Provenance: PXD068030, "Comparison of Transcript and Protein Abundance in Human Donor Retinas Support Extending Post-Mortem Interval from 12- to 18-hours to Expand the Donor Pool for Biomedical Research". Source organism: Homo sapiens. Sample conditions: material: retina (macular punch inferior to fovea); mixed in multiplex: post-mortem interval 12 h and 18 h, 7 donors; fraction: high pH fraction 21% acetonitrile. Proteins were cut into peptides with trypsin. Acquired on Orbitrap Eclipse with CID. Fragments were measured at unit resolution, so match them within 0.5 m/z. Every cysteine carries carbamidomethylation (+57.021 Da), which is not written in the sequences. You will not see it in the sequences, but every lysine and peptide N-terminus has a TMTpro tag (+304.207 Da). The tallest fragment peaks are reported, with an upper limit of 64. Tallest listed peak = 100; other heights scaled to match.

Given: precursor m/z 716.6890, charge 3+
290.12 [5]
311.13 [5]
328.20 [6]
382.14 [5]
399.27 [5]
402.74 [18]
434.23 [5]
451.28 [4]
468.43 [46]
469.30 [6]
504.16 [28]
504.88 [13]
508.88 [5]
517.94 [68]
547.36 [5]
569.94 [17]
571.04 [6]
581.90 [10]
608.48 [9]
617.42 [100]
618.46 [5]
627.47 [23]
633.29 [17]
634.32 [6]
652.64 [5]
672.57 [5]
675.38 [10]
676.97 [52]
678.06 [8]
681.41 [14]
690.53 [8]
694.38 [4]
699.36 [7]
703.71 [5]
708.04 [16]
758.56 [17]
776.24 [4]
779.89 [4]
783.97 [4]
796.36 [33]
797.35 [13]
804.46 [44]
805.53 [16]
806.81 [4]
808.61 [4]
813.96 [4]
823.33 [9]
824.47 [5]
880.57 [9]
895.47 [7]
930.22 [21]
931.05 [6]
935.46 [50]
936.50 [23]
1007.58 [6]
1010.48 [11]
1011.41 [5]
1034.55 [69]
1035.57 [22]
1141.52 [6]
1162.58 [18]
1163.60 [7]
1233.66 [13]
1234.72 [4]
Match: LFEELAMDVYDEVDR
ID confidence: very high
Modifications: only the fixed ones
Molecular formula: C89[13C]7H147N19[15N]2O32S
Theoretical neutral mass: 2147.0417 Da
Bond coverage: 9 of 14
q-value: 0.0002
Order not shown by the fragments: L1-E3, L5-A6, D11-E12, D14-R15
Marked peaks: 290.12 y2 | 633.29 y5 | 796.36 y6 | 895.47 y7 | 1010.48 y8 | 1141.52 y9 | 694.38 b3 | 823.33 b4 | 1007.58 b6 | 569.94 b7²⁺ | 627.47 b8²⁺ | 676.97 b9²⁺ | 758.56 b10²⁺ | 880.57 b12²⁺ | 930.22 b13²⁺ | 547.36 b2-H2O | 634.32 y5+i | 797.35 y6+i | 824.47 b4+i | 1011.41 y8+i